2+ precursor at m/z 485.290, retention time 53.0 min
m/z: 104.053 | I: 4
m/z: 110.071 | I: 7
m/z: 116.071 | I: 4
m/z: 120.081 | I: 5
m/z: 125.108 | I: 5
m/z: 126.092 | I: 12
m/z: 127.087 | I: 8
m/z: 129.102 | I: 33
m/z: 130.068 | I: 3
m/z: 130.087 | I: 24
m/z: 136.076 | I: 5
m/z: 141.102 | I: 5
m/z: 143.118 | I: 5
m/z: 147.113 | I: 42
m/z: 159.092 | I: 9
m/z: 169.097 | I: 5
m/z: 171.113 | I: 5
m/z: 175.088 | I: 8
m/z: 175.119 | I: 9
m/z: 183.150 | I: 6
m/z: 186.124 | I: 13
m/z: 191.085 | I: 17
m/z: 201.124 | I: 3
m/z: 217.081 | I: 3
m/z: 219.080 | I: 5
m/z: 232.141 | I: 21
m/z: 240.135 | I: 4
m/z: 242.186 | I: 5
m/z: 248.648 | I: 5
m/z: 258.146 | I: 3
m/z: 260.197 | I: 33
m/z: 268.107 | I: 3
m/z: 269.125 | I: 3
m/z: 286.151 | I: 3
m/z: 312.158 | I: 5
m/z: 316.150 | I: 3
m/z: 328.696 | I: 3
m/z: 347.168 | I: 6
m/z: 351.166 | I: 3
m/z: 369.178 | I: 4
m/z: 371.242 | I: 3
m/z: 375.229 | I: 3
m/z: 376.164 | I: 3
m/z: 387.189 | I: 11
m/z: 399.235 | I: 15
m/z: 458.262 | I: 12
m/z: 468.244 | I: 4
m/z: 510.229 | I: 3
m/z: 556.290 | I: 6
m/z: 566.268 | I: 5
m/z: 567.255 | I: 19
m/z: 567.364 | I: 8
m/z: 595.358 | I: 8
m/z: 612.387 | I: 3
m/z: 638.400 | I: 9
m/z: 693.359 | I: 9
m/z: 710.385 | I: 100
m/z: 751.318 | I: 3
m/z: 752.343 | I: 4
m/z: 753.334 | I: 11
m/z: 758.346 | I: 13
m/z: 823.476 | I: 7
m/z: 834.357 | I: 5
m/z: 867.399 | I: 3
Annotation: 129.102 [y1-H2O] | 130.087 [y1-NH3] | 147.113 [y1] | 240.135 [b4-NH3(2+)] | 242.186 [y2-H2O] | 248.648 [b4(2+)] | 260.197 [y2] | 269.125 [b2-NH3] | 286.151 [b2] | 312.158 [PVD internal] | 371.242 [a3] | 375.229 [y3] | 399.235 [b3] | 567.364 [a5] | 595.358 [b5] | 693.359 [b6-NH3] | 710.385 [b6] | 823.476 [b7]
Matches:
1. RELPVDLK | 99%
PTMs: none | Calculated mass: 968.5655 Da | Share of listed intensity explained: 50% | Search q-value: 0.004 | Stretches of unproven order: R1-E2

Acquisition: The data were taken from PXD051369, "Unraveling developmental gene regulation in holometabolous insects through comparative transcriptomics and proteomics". In terms of species, the sample is from Bombyx mori. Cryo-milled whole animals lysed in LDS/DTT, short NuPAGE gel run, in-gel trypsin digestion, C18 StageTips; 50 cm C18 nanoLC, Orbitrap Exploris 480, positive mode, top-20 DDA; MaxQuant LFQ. Experimental condition: material: whole animal; time: egg, freshly laid (white); stage: egg. The protease here was trypsin. The instrument was Orbitrap Exploris 480, and the fragmentation method was HCD.